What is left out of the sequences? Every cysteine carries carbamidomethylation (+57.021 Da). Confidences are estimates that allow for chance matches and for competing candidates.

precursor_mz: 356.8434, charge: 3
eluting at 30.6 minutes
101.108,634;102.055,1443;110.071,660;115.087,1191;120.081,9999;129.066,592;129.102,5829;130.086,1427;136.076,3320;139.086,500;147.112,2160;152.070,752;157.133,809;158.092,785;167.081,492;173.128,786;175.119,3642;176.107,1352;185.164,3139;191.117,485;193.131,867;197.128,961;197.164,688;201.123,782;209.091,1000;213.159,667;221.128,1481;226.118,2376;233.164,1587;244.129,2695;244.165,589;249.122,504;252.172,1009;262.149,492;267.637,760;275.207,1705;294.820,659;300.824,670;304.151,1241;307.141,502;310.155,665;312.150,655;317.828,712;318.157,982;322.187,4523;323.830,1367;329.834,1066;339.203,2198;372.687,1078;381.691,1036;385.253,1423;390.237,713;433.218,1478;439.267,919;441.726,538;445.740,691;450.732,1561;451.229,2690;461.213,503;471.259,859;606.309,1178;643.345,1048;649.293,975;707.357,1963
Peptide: NKLDM[+15.9949]EFR (fairly high)
Mods: oxidation on M5 | Chemical formula: C45H73N13O15S | Error: +1.3 ppm | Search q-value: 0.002 | Protein: Uncharacterized protein (AXG93_399s1250, A0A176WL04) | Location: 831-838 | Neutral mass: 1067.508 Da | Order taken from the database: N1-D4
Marked peaks: [(101.11, "immonium K"), (102.06, "immonium E"), (120.08, "immonium F"), (158.09, "y1-17"), (175.12, "y1"), (226.12, "y3(2+)"), (322.19, "y2"), (339.20, "b3-17"), (433.22, "y3-18"), (451.23, "y3"), (471.26, "b4"), (649.29, "y5-64")]

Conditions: Taxon: Marchantia polymorpha. Digestion of the proteins employed trypsin. Acquisition details: instrument Q Exactive Plus, fragmentation HCD.